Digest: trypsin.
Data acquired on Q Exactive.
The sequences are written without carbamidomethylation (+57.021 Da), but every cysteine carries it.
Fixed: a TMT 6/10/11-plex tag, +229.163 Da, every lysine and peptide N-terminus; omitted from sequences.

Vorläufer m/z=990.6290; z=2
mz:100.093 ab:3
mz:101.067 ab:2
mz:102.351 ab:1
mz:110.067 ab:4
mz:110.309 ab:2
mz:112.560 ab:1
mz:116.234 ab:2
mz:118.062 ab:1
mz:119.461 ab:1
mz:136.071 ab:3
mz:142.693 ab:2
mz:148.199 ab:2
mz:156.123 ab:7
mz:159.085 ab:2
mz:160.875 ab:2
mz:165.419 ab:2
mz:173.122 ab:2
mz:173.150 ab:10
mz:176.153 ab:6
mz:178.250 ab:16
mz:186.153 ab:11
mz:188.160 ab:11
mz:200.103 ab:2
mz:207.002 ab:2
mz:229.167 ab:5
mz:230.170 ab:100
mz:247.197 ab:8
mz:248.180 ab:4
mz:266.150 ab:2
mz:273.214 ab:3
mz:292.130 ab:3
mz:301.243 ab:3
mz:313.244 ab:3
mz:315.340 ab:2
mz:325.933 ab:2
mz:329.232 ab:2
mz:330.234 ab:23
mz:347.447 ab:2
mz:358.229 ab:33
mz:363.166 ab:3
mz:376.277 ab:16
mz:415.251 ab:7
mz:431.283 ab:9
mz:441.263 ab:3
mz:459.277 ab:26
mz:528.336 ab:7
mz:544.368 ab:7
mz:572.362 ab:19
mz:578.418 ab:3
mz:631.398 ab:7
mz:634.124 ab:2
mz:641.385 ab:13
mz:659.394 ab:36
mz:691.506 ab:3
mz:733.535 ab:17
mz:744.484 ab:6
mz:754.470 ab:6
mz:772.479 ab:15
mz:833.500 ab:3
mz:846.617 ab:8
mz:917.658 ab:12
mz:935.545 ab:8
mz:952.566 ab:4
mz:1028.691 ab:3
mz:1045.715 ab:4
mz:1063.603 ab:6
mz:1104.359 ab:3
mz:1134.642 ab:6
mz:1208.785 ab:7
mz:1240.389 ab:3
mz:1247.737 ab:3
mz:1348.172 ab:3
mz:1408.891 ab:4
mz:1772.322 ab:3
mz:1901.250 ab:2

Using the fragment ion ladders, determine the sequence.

Neutral mass 1979.243 Da (precursor m/z 990.6290, 2+).

Starting from water plus a proton (19.018), the y series reads from the C-terminus:
y1 376.277: +357.259 = K(+229.16)
y2 733.535: +357.258 = K(+229.16)
y3 846.617: +113.082 = L/I
y4 917.658: +71.041 = A
y5 1045.715: +128.057 = Q
y6 1208.785: +163.070 = Y
y8 1408.891: +200.106 = tentatively L/I + S, or T + V, order unknown
Going from the last y ion to the whole peptide (MH+): 571.36 = tentatively R + W, after taking off the terminal +229.16, order unknown

b series | from N-terminus | start H+ (1.007):
b1 358.229: +357.222 = Q with the terminal +229.16
b2 459.277: +101.048 = T
b3 572.362: +113.085 = L/I
b4 659.394: +87.032 = S
b5 772.479: +113.085 = L/I
b6 935.545: +163.066 = Y
b7 1063.603: +128.058 = Q
b8 1134.642: +71.039 = A
Subtracting water and the last b ion from MH+: 827.60 = an unassigned stretch

The peptide comes out as QTLSIYQALKK, calculated mass 1979.239 Da. The mass differences alone cannot distinguish L from I.

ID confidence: firm
Assigned peaks:
| m/z | ion |
|---|---|
| 200.103 | internal QA |
| 230.170 | tag ion |
| 292.130 | internal YQ |
| 330.234 | a1 |
| 358.229 | b1 |
| 363.166 | internal YQA |
| 376.277 | y1 |
| 431.283 | a2 |
| 441.263 | b2-18 |
| 459.277 | b2 |
| 544.368 | a3 |
| 572.362 | b3 |
| 631.398 | a4 |
| 641.385 | b4-18 |
| 659.394 | b4 |
| 733.535 | y2 |
| 744.484 | a5 |
| 754.470 | b5-18 |
| 772.479 | b5 |
| 846.617 | y3 |
| 917.658 | y4 |
| 935.545 | b6 |
| 1028.691 | y5-17 |
| 1045.715 | y5 |
| 1063.603 | b7 |
| 1134.642 | b8 |
| 1208.785 | y6 |
| 1408.891 | y8 |